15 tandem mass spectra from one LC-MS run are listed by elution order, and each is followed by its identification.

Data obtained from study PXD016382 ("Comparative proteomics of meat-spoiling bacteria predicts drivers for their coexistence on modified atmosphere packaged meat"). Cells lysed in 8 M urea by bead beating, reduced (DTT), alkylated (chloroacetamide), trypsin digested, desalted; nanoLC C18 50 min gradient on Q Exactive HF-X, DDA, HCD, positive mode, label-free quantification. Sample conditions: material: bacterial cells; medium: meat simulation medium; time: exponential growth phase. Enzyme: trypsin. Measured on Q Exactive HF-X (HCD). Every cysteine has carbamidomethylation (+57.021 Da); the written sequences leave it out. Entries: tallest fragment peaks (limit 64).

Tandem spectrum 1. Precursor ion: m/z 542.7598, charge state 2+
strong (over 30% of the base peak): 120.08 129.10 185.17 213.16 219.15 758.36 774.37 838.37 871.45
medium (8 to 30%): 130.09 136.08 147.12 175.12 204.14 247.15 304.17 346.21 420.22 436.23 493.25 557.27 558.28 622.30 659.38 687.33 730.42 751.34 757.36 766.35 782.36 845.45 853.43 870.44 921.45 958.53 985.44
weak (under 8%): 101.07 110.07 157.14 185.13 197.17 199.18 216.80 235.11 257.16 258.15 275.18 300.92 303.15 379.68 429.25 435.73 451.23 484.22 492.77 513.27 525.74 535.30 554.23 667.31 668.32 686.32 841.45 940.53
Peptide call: VFSEEM(ox)AQK
Conf.: 0.99
Other contenders: none found
Protein match: Ethanolamine ammonia-lyase small subunit (eutC, A0A1D2LYJ2)
Residues whose order the peaks leave open: none
Explained peaks: 101.07 imm(Q), 120.08 imm(F), 129.10 y1-H2O, 130.09 y1-NH3, 147.12 y1, 219.15 a2, 247.15 b2, 257.16 y2-H2O, 258.15 y2-NH3, 275.18 y2, 346.21 y3, 429.25 y4-CH4SO, 484.22 y8-H2O^2+, 493.25 y4, 622.30 y5, 751.34 y6, 774.37 y7-CH4SO, 838.37 y7, 921.45 y8-CH4SO, 985.44 y8
Further peaks fit a co-eluting peptide: VIIAEHTDGK (2+), giving 204.14 y2, 213.16 b2, 420.22 y4, 557.27 y5, 686.32 y6, 757.36 y7, 870.44 y8

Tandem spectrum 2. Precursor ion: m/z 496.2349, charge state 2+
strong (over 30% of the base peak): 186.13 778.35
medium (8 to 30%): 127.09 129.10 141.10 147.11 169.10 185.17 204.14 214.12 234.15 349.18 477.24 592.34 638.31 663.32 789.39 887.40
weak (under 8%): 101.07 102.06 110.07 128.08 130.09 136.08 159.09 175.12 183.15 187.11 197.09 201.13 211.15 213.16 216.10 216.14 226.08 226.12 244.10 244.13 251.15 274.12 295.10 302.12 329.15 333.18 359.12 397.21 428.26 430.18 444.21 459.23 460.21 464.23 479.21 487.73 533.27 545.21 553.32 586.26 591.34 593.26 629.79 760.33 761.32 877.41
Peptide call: NVDWQDSK
Conf.: 0.99
Other contenders: none found
Protein match: D-alanine--D-alanine ligase (ddl, A0A1D2KKK7)
Residues whose order the peaks leave open: none
Explained peaks: 101.07 imm(Q), 129.10 y1-H2O, 130.09 y1-NH3, 147.11 y1, 159.09 imm(W), 186.13 a2, 197.09 b2-NH3, 214.12 b2, 216.10 int. QD-CO, 216.14 y2-H2O, 234.15 y2, 244.10 int. QD, 274.12 int. DW-CO, 302.12 int. DW, 329.15 b3, 349.18 y3, 430.18 int. DWQ, 459.23 y4-H2O, 460.21 y4-NH3, 477.24 y4, 545.21 int. DWQD, 663.32 y5, 760.33 y6-H2O, 761.32 y6-NH3, 778.35 y6, 877.41 y7

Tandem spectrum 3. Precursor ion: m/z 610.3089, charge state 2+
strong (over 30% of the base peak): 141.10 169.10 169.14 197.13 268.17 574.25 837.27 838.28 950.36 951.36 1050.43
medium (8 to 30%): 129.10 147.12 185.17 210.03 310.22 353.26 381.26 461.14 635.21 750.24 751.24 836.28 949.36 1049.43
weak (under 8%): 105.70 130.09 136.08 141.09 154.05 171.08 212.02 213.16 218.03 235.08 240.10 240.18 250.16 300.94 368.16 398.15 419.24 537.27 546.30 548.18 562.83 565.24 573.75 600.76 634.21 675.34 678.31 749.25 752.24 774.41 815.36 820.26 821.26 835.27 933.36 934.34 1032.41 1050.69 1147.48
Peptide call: GLM(ox)QVEGDQVK
Conf.: 0.90
Other contenders: none found
Protein match: Heme chaperone HemW (hemN, A0A1D2LDX4)
Residues whose order the peaks leave open: G1-Q4, G7-V10
Explained peaks: 130.09 y1-NH3, 147.12 y1, 546.30 y5, 675.34 y6, 774.41 y7

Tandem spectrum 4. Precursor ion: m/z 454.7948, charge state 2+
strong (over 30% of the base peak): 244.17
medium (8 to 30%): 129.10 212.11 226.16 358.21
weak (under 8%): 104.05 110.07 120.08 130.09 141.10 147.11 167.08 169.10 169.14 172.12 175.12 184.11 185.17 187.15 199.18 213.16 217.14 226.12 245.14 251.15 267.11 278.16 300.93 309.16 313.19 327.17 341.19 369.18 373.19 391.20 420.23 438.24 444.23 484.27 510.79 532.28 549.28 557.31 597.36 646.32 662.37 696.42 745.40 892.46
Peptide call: LVVLATHR
Conf.: 0.90
Other contenders: none found
Residues whose order the peaks leave open: L1-V2, A5-H7
Explained peaks: 110.07 imm(H), 175.12 y1, 185.17 a2, 213.16 b2, 484.27 y4, 597.36 y5, 696.42 y6
Further peaks fit a co-eluting peptide: IIDKFVNGEQAK (3+), giving 147.11 y1, 532.28 y5, 646.32 y6, 745.40 y7, 892.46 y8

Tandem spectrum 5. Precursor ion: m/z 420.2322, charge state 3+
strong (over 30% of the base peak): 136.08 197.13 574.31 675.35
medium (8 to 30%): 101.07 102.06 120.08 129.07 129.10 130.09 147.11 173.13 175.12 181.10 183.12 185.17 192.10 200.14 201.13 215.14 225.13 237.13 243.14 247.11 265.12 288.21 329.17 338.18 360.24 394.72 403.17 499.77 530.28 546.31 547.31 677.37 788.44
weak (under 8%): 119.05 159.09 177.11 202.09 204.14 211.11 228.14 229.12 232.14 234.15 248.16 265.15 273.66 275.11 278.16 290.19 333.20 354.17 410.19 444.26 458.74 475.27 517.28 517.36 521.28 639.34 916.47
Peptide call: ELEVIEADKGR
Conf.: 0.99
Other contenders: none found
Protein match: DUF2479 domain-containing protein (CNY62_01450, A0A1D2KT36)
Residues whose order the peaks leave open: E1-L2
Explained peaks: 102.06 a1, 175.12 y1, 215.14 a2, 225.13 b2-H2O, 232.14 y2, 243.14 b2, 273.66 y5^2+, 329.17 y6-H2O^2+, 338.18 y6^2+, 354.17 b3-H2O, 360.24 y3, 394.72 y7^2+, 444.26 y8^2+, 475.27 y4, 499.77 y9-H2O^2+, 546.31 y5, 675.35 y6, 788.44 y7

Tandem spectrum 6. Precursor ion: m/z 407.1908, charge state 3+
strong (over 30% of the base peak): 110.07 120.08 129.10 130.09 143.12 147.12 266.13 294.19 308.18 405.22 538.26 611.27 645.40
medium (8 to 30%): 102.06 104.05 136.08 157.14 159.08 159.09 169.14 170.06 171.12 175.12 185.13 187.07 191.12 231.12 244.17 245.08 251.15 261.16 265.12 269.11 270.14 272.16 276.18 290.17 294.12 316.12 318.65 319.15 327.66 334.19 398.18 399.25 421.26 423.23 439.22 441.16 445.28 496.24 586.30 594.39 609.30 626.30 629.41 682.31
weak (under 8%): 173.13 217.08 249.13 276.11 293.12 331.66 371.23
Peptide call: GIHMGDADEFK
Conf.: 0.99
Other contenders: none found
Protein match: Ribonuclease R (rnr, A0A1D2JW07)
Residues whose order the peaks leave open: G1-I2
Explained peaks: 102.06 imm(E), 104.05 imm(M), 110.07 imm(H), 120.08 imm(F), 129.10 y1-H2O, 130.09 y1-NH3, 143.12 a2, 147.12 y1, 159.08 int. DA-CO, 171.12 b2, 187.07 int. DA, 217.08 int. DE-CO, 245.08 int. DE, 251.15 int. IH, 269.11 int. HM, 276.18 y2-H2O, 290.17 b3-H2O, 294.19 y2, 308.18 b3, 316.12 int. ADE, 405.22 y3-H2O, 423.23 y3, 439.22 b4, 441.16 int. HMGD, 496.24 b5, 538.26 y4, 609.30 y5, 611.27 b6, 682.31 b7

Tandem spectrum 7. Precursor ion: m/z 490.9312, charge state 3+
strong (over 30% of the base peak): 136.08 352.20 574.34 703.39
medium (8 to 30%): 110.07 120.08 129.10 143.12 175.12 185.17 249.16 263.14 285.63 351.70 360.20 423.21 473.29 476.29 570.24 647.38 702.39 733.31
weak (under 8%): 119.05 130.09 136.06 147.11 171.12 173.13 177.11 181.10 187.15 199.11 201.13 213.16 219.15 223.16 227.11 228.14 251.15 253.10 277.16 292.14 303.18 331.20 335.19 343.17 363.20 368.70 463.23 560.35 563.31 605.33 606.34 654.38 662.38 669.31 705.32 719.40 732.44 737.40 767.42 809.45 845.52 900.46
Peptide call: YQSAFNLSADKVK
Conf.: 0.90
Other contenders: none found
Protein match: CDP-glycerol glycerophosphotransferase family protein (CNY62_04720, A0A1D2KKA5)
Residues whose order the peaks leave open: Y1-L7, A9-V12
Explained peaks: 120.08 imm(F), 130.09 y1-NH3, 136.08 imm(Y), 147.11 y1, 560.35 y5, 647.38 y6

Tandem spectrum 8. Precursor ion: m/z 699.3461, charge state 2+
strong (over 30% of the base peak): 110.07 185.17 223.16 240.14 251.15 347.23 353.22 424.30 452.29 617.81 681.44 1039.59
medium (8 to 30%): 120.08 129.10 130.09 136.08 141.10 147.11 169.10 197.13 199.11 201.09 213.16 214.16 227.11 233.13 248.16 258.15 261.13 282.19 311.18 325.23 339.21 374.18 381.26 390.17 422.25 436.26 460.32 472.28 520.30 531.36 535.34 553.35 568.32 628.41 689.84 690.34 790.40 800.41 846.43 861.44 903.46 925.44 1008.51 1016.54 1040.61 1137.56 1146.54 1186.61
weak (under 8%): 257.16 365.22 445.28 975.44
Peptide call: YPEFASEEGQLK
Conf.: 0.95
Other contenders: none found
Protein match: ATP-dependent 6-phosphofructokinase (pfkA, A0A1D2KC71)
Residues whose order the peaks leave open: S6-E8, G9-L11
Explained peaks: 120.08 imm(F), 129.10 y1-H2O, 130.09 y1-NH3, 136.08 imm(Y), 147.11 y1, 233.13 a2, 261.13 b2, 390.17 b3, 445.28 y4, 617.81 y11^2+, 690.34 precursor-H2O^2+, 790.40 y7, 861.44 y8, 1008.51 y9, 1137.56 y10

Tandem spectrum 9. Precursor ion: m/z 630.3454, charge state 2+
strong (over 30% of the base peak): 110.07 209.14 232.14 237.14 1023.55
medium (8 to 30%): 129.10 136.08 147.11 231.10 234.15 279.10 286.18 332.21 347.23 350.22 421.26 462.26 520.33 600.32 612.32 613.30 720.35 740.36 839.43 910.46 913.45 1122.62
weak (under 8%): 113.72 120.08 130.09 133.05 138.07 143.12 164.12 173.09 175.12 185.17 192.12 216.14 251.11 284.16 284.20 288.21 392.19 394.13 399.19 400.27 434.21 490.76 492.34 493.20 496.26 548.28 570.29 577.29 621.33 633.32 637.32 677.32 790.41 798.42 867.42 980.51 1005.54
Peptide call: HVLAVYDDLSK
Conf.: 0.99
Other contenders: none found
Protein match: ATP synthase subunit alpha (atpA, A0A1D2K0N9)
Residues whose order the peaks leave open: none
Explained peaks: 110.07 imm(H), 129.10 y1-H2O, 130.09 y1-NH3, 136.08 imm(Y), 147.11 y1, 209.14 a2, 216.14 y2-H2O, 234.15 y2, 237.14 b2, 284.20 int. VLA, 332.21 b3-H2O, 347.23 y3, 350.22 b3, 394.13 int. YDD, 421.26 b4, 462.26 y4, 492.34 a5, 493.20 int. VYDD, 520.33 b5, 548.28 b10-H2O^2+, 577.29 y5, 740.36 y6, 798.42 b7, 839.43 y7, 910.46 y8, 913.45 b8, 1005.54 y9-H2O, 1023.55 y9, 1122.62 y10
Further peaks fit a co-eluting peptide: YDLFSHYGTR (2+), giving 175.12 y1, 279.10 b2, 392.19 b3, 496.26 y4, 633.32 y5, 720.35 y6, 867.42 y7, 980.51 y8

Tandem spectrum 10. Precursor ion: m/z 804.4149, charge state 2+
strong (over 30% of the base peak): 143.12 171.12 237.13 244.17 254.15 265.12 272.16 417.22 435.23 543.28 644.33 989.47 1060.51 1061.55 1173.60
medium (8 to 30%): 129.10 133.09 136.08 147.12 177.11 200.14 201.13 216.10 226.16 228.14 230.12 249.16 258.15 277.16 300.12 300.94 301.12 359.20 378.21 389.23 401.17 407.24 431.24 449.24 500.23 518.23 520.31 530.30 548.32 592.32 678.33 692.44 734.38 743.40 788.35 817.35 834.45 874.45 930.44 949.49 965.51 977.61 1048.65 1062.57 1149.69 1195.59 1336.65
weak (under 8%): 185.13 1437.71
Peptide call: AVTYIADMVTPSDPK
Conf.: 0.99
Other contenders: none found
Protein match: Peptidase M20 (CNY62_03945, A0A1D2LUS9)
Residues whose order the peaks leave open: A1-V2, P11-S12
Explained peaks: 129.10 y1-H2O, 136.08 imm(Y), 143.12 a2, 147.12 y1, 171.12 b2, 185.13 int. IA, 201.13 int. VT, 226.16 y2-H2O, 237.13 int. TY-CO, 244.17 y2, 249.16 int. YI-CO, 254.15 b3-H2O, 265.12 int. TY, 272.16 b3, 277.16 int. YI, 300.12 int. PSD, 359.20 y3, 378.21 int. TYI, 401.17 int. TPSD, 407.24 a4, 417.22 b4-H2O, 435.23 b4, 449.24 int. TYIA, 530.30 b5-H2O, 543.28 y5, 548.32 b5, 644.33 y6, 734.38 b7, 743.40 y7, 874.45 y8, 989.47 y9, 1060.51 y10, 1173.60 y11, 1336.65 y12, 1437.71 y13

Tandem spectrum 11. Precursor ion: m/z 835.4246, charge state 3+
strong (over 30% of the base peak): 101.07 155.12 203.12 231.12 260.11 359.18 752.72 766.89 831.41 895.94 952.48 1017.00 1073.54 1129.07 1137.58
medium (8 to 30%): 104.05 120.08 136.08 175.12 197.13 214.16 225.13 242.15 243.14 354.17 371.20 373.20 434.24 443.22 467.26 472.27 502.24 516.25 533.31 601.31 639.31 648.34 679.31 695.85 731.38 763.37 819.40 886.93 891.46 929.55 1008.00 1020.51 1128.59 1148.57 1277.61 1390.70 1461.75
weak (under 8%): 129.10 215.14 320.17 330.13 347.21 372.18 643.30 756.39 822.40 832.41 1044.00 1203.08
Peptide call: VMQLEIEEAALEQEKDDVSATR
Conf.: 0.99
Other contenders: none found
Protein match: Chaperone protein ClpB (clpB, A0A2X0QM83)
Residues whose order the peaks leave open: V1-M2, E14-K15, A20-T21
Explained peaks: 101.07 imm(Q), 104.05 imm(M), 175.12 y1, 203.12 a2, 214.16 int. QL-CO, 215.14 int. LE-CO, 225.13 int. LE-H2O, 231.12 b2, 242.15 int. QL, 243.14 int. LE, 260.11 int. MQ, 330.13 int. EEA, 347.21 y3, 354.17 int. EIE-H2O, 359.18 b3, 371.20 int. QLE, 372.18 int. EIE, 373.20 int. MQL, 434.24 y4, 443.22 int. IEEA, 472.27 b4, 502.24 y9-NH3^2+, 533.31 y5, 601.31 b5, 639.31 y11^2+, 648.34 y6, 695.85 y12^2+, 731.38 y13^2+, 763.37 y7, 766.89 y14^2+, 822.40 y15-H2O^2+, 831.41 y15^2+, 886.93 y16-H2O^2+, 895.94 y16^2+, 952.48 y17^2+, 1008.00 y18-H2O^2+, 1017.00 y18^2+, 1020.51 y9, 1073.54 y19^2+, 1129.07 y20-NH3^2+, 1137.58 y20^2+, 1148.57 y10, 1277.61 y11, 1390.70 y12, 1461.75 y13

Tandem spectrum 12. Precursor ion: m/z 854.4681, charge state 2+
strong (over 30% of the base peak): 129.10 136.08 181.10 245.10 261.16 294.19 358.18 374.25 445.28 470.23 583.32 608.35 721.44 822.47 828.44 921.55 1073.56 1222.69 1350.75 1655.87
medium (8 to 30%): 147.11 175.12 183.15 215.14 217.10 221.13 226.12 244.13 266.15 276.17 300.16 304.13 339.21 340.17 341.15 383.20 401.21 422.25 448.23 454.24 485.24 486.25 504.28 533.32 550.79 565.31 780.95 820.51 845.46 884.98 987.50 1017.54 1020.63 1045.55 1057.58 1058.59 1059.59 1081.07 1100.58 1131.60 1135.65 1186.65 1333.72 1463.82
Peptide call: M(ox)PIQSDVTVLYALNK
Conf.: 0.99
Other contenders: none found
Residues whose order the peaks leave open: none
Explained peaks: 129.10 y1-H2O, 136.08 imm(Y), 147.11 y1, 181.10 b2-CH4SO, 217.10 a2, 244.13 y2-NH3, 245.10 b2, 261.16 y2, 294.19 b3-CH4SO, 339.21 int. PIQ, 340.17 b3-H2O, 358.18 b3, 374.25 y3, 422.25 b4-CH4SO, 445.28 y4, 486.25 b4, 608.35 y5, 721.44 y6, 780.95 y14^2+, 820.51 y7, 822.47 precursor-CH4SO^2+, 845.46 precursor-H2O^2+, 921.55 y8, 987.50 b9, 1020.63 y9, 1100.58 b10, 1135.65 y10, 1222.69 y11, 1333.72 y12-NH3, 1350.75 y12, 1463.82 y13

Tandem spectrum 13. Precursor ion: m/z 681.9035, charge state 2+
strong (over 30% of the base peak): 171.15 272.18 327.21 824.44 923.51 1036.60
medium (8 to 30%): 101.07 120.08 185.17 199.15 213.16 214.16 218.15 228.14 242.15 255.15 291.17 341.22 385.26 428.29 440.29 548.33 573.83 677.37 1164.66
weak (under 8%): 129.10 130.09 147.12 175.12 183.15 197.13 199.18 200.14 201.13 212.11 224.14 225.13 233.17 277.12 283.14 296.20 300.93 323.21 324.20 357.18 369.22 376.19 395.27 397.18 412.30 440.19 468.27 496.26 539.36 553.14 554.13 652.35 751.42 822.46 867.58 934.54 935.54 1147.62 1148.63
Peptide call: VVQLVFEYLPR
Conf.: 0.99
Other contenders: none found
Protein match: Alcohol dehydrogenase (eutG, A0A1D2KHZ6)
Residues whose order the peaks leave open: none
Explained peaks: 101.07 imm(Q), 120.08 imm(F), 171.15 a2, 175.12 y1, 185.17 int. LV-CO, 199.15 b2, 200.14 int. VQ-CO, 213.16 int. LV, 214.16 int. QL-CO, 228.14 int. VQ, 242.15 int. QL, 255.15 y2-NH3, 272.18 y2, 277.12 int. FE, 327.21 b3, 341.22 int. VQL, 376.19 int. VFE, 385.26 y3, 412.30 a4, 440.19 int. FEY, 440.29 b4, 539.36 b5, 548.33 y4, 573.83 y9-H2O^2+, 677.37 y5, 824.44 y6, 923.51 y7, 1036.60 y8, 1147.62 y9-NH3, 1148.63 y9-NH3 isotope, 1164.66 y9

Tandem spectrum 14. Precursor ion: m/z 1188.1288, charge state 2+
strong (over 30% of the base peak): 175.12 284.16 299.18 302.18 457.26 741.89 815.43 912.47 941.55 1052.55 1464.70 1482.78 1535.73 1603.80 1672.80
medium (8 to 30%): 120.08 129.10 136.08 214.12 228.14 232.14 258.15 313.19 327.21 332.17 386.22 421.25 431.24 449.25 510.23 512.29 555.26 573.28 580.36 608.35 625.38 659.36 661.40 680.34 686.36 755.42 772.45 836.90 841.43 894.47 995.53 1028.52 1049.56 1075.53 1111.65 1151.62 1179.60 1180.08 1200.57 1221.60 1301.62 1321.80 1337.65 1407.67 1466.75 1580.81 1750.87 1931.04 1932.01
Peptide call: LNAINVFPVADGDTGSNLASLMR
Conf.: 0.90
Other contenders: none found
Protein match: Fatty acid-binding protein DegV (BTBSAS_20165, A0A1D2LSL7)
Residues whose order the peaks leave open: L1-N2, I4-V6, P8-V9, A10-D11, G12-D13, T14-M22
Explained peaks: 120.08 imm(F), 175.12 y1, 228.14 b2, 299.18 b3, 327.21 int. INV, 332.17 int. SLM, 608.35 b6-NH3, 755.42 b7-NH3, 772.45 b7, 1049.56 y10, 1179.60 precursor-NH3^2+, 1221.60 y12, 1407.67 y14, 1466.75 b15-H2O, 1603.80 y16, 1750.87 y17

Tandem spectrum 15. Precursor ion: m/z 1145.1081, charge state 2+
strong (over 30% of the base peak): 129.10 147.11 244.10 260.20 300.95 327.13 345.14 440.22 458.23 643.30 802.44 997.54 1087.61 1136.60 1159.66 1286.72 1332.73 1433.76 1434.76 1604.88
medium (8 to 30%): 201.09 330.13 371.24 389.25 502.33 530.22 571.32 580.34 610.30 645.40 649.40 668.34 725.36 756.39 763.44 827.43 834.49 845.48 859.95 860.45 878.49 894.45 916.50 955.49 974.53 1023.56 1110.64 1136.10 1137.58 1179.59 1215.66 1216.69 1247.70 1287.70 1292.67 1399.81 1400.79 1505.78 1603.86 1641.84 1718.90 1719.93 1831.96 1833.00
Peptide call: DQTIIDGLGEHIYANFLELK
Conf.: 0.99
Other contenders: none found
Protein match: Glutamine synthetase (glnA, A0A1D2LWE1)
Residues whose order the peaks leave open: D1-Q2, G7-L8, G9-E10
Explained peaks: 129.10 y1-H2O, 147.11 y1, 244.10 b2, 260.20 y2, 327.13 b3-H2O, 345.14 b3, 371.24 y3-H2O, 389.25 y3, 440.22 b4-H2O, 458.23 b4, 502.33 y4, 571.32 b5, 649.40 y5, 668.34 b6-H2O, 725.36 b7-H2O, 763.44 y6, 802.44 y14^2+, 834.49 y7, 859.95 y15^2+, 860.45 y15^2+ isotope, 894.45 b16^2+, 916.50 y16^2+, 997.54 y8, 1023.56 y18^2+, 1110.64 y9, 1136.10 precursor-H2O^2+, 1136.60 precursor-NH3^2+, 1179.59 b11, 1247.70 y10, 1292.67 b12, 1433.76 y12, 1434.76 y12 isotope, 1603.86 y14, 1718.90 y15